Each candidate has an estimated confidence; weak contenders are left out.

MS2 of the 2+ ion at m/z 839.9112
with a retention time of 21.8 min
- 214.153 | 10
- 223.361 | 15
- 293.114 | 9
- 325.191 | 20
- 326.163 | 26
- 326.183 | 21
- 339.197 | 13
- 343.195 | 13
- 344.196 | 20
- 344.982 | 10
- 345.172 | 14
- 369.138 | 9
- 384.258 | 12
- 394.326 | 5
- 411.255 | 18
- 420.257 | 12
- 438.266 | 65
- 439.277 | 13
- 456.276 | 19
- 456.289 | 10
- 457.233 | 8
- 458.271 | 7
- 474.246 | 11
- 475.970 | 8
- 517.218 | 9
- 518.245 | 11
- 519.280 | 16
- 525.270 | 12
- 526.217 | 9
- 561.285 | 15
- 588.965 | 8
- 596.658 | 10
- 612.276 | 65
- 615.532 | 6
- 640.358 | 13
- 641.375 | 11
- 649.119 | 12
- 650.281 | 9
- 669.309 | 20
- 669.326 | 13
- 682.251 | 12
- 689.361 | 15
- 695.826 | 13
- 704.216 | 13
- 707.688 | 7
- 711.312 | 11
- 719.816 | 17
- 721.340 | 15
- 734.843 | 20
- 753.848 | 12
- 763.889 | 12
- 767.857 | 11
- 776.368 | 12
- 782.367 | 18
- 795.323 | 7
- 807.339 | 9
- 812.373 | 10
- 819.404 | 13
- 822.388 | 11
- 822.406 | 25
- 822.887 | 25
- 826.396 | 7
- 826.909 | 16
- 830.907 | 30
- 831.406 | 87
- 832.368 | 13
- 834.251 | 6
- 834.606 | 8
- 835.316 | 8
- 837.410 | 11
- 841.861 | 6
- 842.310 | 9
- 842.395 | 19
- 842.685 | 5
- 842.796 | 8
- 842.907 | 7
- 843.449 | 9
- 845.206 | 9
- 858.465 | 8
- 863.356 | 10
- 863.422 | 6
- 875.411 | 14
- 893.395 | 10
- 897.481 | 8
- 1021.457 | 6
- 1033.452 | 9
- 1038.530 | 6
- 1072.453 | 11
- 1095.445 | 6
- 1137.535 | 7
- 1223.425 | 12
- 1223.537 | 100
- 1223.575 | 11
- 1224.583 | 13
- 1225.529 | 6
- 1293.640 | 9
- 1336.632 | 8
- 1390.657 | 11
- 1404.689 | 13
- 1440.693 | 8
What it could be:
1. QITIPSQEQEYSQK (0.90)
PTMs: none
Error: -7.8 ppm
Cleavages seen: 6 of 13
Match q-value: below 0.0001
Observed mass: 1677.808 Da
Matched peaks: a2 (214.15), b3-H2O (325.19), b3 (343.20), y3-H2O (344.20), y3-NH3 (345.17), b4-H2O (438.27), b4 (456.28), y4 (525.27), y10^2 (612.28), b6 (640.36), y6 (782.37), precursor-H2O^2 (830.91), precursor-NH3^2 (831.41), y7-H2O (893.40), b8 (897.48), y8-H2O (1021.46), b10-NH3 (1137.54), y10 (1223.54), y11 (1336.63), b12 (1404.69)

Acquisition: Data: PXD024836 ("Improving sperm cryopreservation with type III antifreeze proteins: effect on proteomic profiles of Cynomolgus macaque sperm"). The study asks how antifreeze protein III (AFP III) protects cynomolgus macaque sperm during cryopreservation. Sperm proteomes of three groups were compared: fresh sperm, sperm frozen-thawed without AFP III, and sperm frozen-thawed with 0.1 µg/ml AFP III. Digested with trypsin. Spectra were acquired on timsTOF Pro.